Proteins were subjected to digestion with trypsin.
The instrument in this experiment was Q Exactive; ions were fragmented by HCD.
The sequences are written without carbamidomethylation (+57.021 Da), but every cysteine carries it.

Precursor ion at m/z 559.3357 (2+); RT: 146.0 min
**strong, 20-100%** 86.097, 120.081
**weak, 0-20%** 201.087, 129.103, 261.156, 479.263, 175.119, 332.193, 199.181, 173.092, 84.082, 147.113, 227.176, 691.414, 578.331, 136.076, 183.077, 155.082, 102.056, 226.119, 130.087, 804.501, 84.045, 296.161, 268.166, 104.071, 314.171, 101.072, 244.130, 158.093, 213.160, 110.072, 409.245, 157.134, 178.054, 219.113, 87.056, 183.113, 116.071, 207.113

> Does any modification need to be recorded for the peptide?
No.

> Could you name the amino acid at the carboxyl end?
Lysine, i.e. K.

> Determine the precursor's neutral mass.
The value is 1116.657 Da, the product of (m/z − 1.00728) and 2.

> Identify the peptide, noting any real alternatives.
#1 EALLLVFANK | firm, 99%

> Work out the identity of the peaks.
84.045 Imm-E-H2O, 84.082 Imm-K-NH3, 86.097 Imm-L/I, 87.056 Imm-N, 102.056 a1, 120.081 Imm-F, 129.103 y1-H2O, 130.087 y1-NH3, 147.113 y1, 173.092 a2, 183.077 b2-H2O, 199.181 internal-LL-CO, 201.087 b2, 213.160 internal-LV, 219.113 internal-FA, 227.176 internal-LL, 244.130 y2-NH3, 261.156 y2, 296.161 b3-H2O, 314.171 b3, 332.193 y3, 409.245 b4-H2O, 479.263 y4, 578.331 y5, 691.414 y6, 804.501 y7

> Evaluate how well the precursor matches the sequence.
Compared with the calculated m/z (559.3344), the error amounts to +2.3 ppm.

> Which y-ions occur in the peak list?
y1, y2, y3, y4, y5, y6 and y7.